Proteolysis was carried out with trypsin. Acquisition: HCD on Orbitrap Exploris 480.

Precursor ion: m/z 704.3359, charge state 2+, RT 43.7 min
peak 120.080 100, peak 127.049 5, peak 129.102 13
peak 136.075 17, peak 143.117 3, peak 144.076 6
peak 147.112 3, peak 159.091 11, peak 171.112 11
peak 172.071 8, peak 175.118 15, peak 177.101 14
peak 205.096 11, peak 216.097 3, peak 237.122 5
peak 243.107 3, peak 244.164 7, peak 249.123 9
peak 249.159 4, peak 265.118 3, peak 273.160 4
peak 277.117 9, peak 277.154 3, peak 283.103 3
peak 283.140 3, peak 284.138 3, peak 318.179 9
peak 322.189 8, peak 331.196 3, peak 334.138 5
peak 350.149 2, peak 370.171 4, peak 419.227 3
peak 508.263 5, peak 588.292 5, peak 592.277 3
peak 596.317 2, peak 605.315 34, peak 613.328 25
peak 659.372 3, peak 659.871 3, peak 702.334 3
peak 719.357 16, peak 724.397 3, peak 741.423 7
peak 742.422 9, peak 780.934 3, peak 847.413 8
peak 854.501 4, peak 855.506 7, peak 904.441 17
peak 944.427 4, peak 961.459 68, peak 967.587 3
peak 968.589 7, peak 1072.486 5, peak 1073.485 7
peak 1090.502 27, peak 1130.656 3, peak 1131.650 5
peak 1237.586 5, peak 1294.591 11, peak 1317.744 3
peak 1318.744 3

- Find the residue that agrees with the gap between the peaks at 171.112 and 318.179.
  The gap is 147.067, which matches phenylalanine (F), residue mass 147.068.

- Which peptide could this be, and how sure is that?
  LGFEGGQNPWFR
Probability: 0.90

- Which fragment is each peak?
  120.080 -> imm. F | 143.117 -> a(2) | 159.091 -> imm. W | 171.112 -> b(2) | 175.118 -> y(1) | 177.101 -> internal GF-CO | 205.096 -> internal GF | 243.107 -> internal QN | 249.123 -> internal FE-CO | 277.117 -> internal FE | 284.138 -> internal PW | 318.179 -> b(3) | 322.189 -> y(2) | 334.138 -> internal GFE | 508.263 -> y(3) | 588.292 -> y(4)-NH3 | 605.315 -> y(4) | 702.334 -> y(5)-NH3 | 719.357 -> y(5) | 847.413 -> y(6) | 904.441 -> y(7) | 944.427 -> y(8)-NH3 | 961.459 -> y(8) | 1072.486 -> y(9)-H2O | 1073.485 -> y(9)-NH3 | 1090.502 -> y(9) | 1294.591 -> y(11)

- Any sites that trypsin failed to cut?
  It has none.